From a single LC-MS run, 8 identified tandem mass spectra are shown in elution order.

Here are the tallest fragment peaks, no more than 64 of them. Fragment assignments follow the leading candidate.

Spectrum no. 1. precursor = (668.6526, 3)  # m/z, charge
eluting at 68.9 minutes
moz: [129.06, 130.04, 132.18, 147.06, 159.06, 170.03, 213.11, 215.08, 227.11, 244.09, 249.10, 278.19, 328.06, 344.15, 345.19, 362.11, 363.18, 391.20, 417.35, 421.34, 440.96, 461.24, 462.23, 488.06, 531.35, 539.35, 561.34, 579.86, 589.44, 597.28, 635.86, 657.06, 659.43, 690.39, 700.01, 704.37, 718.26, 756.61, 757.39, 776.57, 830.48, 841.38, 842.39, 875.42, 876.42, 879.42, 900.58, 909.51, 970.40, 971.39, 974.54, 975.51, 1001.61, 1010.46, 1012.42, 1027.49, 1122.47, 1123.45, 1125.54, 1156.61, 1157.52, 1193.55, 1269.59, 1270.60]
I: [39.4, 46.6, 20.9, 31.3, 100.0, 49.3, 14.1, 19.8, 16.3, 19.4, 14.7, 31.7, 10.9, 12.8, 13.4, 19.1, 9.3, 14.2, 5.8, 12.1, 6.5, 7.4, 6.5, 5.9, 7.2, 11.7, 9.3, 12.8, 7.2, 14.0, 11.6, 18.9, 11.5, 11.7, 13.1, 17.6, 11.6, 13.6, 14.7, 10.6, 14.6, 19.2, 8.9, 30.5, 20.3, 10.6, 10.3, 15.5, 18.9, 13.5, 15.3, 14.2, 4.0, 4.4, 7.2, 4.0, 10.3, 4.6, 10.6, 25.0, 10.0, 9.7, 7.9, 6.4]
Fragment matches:
- y1 +K, 147.06
- y2 +M, 278.19
- y3 +I, 391.20
- y6 +NQA, 704.37
- y7 +H, 841.38
- y7^2, 421.34
- y8 +E, 970.40
- y9 +W, 1156.61
- y10 +L, 1269.59
- y11^2 +E, 700.01
- y13^2 +FN, 830.48
- y15^2 +GT, 909.51
- b2 +WG, 244.09
- b3 +T, 345.19
- y1-H2O, 129.06
- y1-NH3, 130.04
- y15-H2O^2, 900.58
- b6-NH3, 718.26
- imm(W), 159.06
- y7 iso1, 842.39
- y8 iso1, 971.39
- y9 iso1, 1157.52
- y10 iso1, 1270.60
Best hit: WGTFNELWEHNQAIMK (99%)
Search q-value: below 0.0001; Neutral mass: 2002.936 Da

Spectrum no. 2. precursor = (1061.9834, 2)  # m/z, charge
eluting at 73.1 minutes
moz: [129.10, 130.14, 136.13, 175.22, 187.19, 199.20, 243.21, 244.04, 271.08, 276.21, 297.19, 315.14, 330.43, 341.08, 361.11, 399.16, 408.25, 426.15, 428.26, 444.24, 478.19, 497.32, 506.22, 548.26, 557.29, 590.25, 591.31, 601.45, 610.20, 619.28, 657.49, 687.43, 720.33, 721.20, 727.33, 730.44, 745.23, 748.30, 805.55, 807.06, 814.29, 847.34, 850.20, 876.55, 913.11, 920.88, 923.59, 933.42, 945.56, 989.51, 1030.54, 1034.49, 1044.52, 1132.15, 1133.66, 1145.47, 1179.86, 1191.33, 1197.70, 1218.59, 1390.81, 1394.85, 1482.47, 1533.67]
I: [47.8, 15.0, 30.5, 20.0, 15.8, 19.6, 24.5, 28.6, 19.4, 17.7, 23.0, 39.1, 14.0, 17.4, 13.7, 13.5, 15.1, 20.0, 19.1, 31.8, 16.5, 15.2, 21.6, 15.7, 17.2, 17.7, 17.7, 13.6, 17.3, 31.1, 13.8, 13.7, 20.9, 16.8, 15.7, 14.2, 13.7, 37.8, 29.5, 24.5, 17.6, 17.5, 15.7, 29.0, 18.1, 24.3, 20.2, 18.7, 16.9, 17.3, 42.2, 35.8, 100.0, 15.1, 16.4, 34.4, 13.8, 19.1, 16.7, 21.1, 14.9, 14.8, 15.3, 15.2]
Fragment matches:
- y1 +R, 175.22
- y7, 945.56
- y9 +LS, 1145.47
- b3 +QSV, 315.14
- y5-H2O, 727.33
- b2-NH3, 199.20
- b3-H2O, 297.19
- y5 or b8-NH3, 745.23
- imm(Y), 136.13
Best hit: QSVSGTDSTDLSVTFYEMR (90%)
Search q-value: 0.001; Neutral mass: 2121.952 Da

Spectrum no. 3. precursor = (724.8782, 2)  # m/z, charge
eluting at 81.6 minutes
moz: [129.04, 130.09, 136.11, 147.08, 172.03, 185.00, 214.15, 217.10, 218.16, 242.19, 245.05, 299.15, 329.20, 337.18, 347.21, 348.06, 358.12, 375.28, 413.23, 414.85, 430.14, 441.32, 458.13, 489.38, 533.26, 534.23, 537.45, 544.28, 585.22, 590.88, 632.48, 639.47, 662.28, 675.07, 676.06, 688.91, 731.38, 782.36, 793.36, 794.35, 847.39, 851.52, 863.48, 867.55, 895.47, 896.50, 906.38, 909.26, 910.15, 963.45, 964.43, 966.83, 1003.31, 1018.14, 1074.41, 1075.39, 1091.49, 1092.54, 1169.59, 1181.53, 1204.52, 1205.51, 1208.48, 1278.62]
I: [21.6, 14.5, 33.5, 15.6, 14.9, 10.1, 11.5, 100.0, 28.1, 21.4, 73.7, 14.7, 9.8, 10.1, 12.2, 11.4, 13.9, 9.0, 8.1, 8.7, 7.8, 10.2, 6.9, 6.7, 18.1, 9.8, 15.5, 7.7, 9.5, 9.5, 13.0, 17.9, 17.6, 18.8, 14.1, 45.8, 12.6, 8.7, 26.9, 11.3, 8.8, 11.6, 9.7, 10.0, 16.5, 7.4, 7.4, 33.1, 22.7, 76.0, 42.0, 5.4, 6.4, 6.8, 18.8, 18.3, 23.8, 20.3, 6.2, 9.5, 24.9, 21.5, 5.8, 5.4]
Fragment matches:
- y1 +K, 147.08
- y2 +A, 218.16
- y3 +E, 347.21
- y5 +SV, 533.26
- y6 +E, 662.28
- y7 +M, 793.36
- y8 +L, 906.38
- y9 +G, 963.45
- y10 +Q, 1091.49
- y11 +L, 1204.52
- b2 +ML, 245.05
- b3 +L, 358.12
- b9, 1003.31
- y1-H2O, 129.04
- y3-H2O, 329.20
- a2, 217.10
- a4, 458.13
- y7 iso1, 794.35
- y9 iso1, 964.43
- y10 iso1, 1092.54
- y11 iso1, 1205.51
Best hit: MLLQGLMESVEAK (99%)
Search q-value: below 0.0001; From protein: LOC100037132 protein (ecpas.L, A2RV60); Neutral mass: 1447.742 Da

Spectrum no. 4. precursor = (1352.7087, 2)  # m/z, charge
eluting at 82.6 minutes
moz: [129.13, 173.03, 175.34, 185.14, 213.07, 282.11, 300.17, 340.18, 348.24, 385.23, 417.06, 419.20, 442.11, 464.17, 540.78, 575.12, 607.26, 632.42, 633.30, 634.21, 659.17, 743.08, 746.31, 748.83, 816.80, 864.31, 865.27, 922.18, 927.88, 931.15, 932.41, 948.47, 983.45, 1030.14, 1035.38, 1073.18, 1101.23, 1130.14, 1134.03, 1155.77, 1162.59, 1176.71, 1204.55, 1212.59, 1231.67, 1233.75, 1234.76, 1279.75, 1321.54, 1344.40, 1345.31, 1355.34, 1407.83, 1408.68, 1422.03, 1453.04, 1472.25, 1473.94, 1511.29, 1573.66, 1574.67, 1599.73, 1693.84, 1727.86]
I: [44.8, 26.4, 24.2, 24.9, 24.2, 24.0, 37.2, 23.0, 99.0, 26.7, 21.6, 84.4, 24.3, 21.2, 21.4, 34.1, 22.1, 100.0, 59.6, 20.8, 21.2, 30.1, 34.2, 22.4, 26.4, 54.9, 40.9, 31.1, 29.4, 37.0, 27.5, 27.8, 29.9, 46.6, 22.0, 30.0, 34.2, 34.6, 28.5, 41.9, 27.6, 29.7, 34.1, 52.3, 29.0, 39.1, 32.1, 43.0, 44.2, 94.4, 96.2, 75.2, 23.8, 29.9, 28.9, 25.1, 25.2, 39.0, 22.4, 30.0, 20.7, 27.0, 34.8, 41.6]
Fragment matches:
- y4, 348.24
- y5 +A, 419.20
- y7 +GV, 575.12
- y8 +G, 632.42
- y18^2, 864.31
- b2 +VL, 213.07
- b3 +S, 300.17
- b11, 1233.75
- b14 +PQD, 1573.66
- b26^2, 1279.75
- y1-H2O, 129.13
- b3-H2O, 282.11
- a2, 185.14
- b17^2 or y11, 931.15
- b11 iso1, 1234.76
- b14 iso1, 1574.67
Best hit: VLSFSLSEDVRPQDTVSVIGGVAGGSK (90%)
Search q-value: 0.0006; Neutral mass: 2703.403 Da

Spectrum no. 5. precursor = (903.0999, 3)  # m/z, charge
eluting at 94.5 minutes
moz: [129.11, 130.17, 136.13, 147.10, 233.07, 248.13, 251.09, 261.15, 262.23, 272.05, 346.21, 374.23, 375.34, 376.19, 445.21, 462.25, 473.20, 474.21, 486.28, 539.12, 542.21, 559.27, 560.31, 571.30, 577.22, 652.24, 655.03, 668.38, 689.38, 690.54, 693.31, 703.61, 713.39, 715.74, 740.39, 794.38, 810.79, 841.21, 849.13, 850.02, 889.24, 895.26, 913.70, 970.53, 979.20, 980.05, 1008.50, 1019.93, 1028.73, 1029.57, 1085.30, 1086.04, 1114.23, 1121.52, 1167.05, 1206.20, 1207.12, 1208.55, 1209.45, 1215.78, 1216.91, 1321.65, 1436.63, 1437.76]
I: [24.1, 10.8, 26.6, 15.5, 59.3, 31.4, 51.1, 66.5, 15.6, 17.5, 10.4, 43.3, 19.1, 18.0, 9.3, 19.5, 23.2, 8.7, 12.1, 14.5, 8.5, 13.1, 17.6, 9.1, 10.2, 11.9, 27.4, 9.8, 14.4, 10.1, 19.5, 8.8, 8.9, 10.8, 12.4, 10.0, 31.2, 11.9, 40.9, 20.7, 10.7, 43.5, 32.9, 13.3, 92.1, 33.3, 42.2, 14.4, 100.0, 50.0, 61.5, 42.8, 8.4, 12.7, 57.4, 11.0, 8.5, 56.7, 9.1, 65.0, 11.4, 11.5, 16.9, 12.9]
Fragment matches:
- y1 +K, 147.10
- y2 +T, 248.13
- y4 +TL, 462.25
- y5 +D, 577.22
- y6 +Y, 740.39
- y11^2, 655.03
- y15^2, 849.13
- y16^2 +E, 913.70
- y17^2 +M, 979.20
- y18^2 +V, 1028.73
- y19^2 +L, 1085.30
- y20^2 +Y, 1167.05
- y21^3 +P, 810.79
- b4, 539.12
- b5 +L, 652.24
- y1-H2O, 129.11
- y4-NH3, 445.21
- y5-H2O, 559.27
- y12-H2O^2, 703.61
- y21-H2O^2, 1206.20
- a2, 251.09
- imm(Y), 136.13
Best hit: DYPYLVMEGTDDGRLLEYDTLTK (99%)
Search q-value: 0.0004; From protein: Adipocyte plasma membrane-associated protein (apmap.L, A0A1L8G7U4); Neutral mass: 2706.278 Da

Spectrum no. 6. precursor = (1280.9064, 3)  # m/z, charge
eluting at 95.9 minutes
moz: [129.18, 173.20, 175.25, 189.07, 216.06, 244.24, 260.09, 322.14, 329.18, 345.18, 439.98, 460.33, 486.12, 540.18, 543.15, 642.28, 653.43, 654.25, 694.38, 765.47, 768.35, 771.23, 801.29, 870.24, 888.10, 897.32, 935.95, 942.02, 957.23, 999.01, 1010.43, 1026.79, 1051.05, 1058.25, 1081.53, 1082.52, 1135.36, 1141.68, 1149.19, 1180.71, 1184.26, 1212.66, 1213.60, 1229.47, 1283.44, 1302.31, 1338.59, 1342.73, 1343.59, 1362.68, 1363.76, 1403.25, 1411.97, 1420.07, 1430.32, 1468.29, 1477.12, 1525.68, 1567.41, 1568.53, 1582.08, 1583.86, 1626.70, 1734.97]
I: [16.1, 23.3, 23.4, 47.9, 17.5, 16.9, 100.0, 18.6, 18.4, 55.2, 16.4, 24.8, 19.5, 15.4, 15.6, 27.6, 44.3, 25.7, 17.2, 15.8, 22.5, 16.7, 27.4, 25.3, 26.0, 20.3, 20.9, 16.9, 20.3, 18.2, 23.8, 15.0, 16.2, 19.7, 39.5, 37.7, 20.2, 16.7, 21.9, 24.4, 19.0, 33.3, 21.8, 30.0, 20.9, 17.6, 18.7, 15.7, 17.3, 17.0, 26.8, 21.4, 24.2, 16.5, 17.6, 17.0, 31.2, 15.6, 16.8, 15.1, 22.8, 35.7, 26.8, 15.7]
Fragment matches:
- y1 +R, 175.25
- y2 +F, 322.14
- y4 +SM, 540.18
- y5 +L, 653.43
- y6 +D, 768.35
- y7 +E, 897.32
- y8 +L, 1010.43
- y9 +A, 1081.53
- y10 +M, 1212.66
- y17^2, 942.02
- y24^2, 1283.44
- y26^2 +CG, 1363.76
- y27^2 +L, 1420.07
- y28^2 +N, 1477.12
- y30^2 +NV, 1583.86
- y33^2 +SQS, 1734.97
- b2 +MG, 189.07
- b3 +A, 260.09
- b5 +IS, 460.33
- b14, 1362.68
- y28-H2O^2, 1468.29
- b8-H2O, 771.23
- a4, 345.18
- y10 iso1, 1213.60
Best hit: MGAISQSNVNLCGSHCGVSIGEDGPSQMALEDLSMFR (99%)
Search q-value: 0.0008; From protein: transketolase (tktl2.L, Q9I8J7); Neutral mass: 3839.697 Da

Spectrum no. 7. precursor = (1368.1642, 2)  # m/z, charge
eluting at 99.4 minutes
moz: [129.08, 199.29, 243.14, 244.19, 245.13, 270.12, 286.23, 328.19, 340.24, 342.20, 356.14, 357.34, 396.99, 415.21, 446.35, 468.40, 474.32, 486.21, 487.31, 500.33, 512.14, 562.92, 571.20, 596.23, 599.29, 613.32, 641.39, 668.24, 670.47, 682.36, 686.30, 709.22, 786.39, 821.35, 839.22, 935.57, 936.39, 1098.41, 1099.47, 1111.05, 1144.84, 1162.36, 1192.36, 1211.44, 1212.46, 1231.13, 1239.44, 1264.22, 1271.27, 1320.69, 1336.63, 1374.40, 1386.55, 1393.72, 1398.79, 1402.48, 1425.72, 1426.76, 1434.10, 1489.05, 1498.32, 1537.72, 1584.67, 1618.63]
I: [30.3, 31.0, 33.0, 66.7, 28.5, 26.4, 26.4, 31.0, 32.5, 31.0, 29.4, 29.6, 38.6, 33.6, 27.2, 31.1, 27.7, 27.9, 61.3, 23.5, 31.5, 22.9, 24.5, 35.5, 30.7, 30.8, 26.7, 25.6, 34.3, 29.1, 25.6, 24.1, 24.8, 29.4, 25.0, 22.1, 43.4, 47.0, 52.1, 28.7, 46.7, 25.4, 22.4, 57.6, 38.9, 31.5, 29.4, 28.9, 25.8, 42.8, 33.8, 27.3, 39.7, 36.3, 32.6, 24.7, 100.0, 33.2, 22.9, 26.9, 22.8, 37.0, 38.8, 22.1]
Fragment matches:
- y2 +PK, 244.19
- y4 +GW, 487.31
- y7 +NGY, 821.35
- y9 +YN, 1098.41
- y12 +DVI, 1425.72
- b3 +ILE, 356.14
- b6 +DGI, 641.39
- y1-H2O, 129.08
- a2, 199.29
- a3, 328.19
- a5, 500.33
- b10-H2O or y8, 935.57
- y12 iso1, 1426.76
Best hit: ILEDGIASGPEDIDVIYNNGYGWPK (90%)
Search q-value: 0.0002; From protein: Peroxisomal bifunctional enzyme (ehhadh.S, A0A1L8EPM2); Neutral mass: 2734.314 Da

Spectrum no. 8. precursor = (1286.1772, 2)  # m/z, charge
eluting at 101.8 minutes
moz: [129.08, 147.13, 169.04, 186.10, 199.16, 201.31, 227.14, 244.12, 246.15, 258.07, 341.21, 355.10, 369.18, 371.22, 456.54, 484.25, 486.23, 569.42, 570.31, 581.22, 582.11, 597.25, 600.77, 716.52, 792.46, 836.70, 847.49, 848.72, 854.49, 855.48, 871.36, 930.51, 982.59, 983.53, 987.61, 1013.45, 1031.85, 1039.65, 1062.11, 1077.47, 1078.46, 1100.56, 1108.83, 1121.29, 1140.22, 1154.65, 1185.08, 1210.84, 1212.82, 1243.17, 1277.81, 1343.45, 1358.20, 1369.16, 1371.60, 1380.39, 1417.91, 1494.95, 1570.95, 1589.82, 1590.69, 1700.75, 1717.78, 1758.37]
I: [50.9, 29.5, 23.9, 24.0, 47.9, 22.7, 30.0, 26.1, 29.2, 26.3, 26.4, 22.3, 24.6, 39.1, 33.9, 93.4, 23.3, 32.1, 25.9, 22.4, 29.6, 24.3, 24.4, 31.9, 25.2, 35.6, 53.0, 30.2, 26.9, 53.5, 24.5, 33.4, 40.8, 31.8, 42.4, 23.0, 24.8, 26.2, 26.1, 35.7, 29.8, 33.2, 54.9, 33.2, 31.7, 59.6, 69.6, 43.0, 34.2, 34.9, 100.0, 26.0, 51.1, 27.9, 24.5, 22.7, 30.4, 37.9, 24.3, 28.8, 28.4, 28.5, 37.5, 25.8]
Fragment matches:
- y1 +K, 147.13
- y2 +V, 246.15
- y6, 716.52
- y7 +M, 847.49
- y9 +TE, 1077.47
- y12 +NLL, 1417.91
- y14 +GD, 1589.82
- y15 +Q, 1717.78
- y19^2, 1108.83
- b2 +LL, 227.14
- b4 +EQ, 484.25
- b5 +L, 597.25
- b7 +KE, 854.49
- b8 +Q, 982.59
- b9 +G, 1039.65
- b10 +D, 1154.65
- b13 +NLL, 1494.95
- y1-H2O, 129.08
- y3-H2O, 341.21
- y15-NH3, 1700.75
- a2, 199.16
- y5-H2O or a5, 569.42
- b8 iso1, 983.53
- y9 iso1, 1078.46
- y14 iso1, 1590.69
Best hit: LLEQLKEQGDNLLTEMENNLVK (90%)
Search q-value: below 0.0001; Neutral mass: 2570.340 Da

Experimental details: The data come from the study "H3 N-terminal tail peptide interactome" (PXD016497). The sample was obtained from Xenopus laevis. The sample: material: egg extract; extract: biotinylated H3.3 N-terminal tail peptide pull-down, streptavidin beads. Cleaved with trypsin. The spectra come from Orbitrap Fusion, and fragmentation was by HCD. Fragments were measured at unit resolution, so match them within 0.5 m/z.